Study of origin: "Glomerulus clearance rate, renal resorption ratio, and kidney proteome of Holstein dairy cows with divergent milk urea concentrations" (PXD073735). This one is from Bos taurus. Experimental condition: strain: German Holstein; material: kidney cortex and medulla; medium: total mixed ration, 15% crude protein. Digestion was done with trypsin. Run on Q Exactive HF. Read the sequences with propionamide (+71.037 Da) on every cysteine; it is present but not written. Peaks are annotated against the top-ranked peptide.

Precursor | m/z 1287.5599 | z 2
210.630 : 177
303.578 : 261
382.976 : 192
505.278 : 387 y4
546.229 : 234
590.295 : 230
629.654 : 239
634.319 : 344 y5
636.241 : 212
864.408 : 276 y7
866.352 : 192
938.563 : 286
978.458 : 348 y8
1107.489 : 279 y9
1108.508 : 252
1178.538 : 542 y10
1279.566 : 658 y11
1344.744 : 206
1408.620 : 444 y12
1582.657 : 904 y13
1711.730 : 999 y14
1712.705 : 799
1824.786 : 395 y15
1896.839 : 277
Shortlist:
- WSGFSGGAIECETAENTEECIAK, 99%
Modifications: only the fixed ones
Elemental formula: C108H164N28O41S2
Intensity explained: 61%
Cleavages seen: 11 of 22
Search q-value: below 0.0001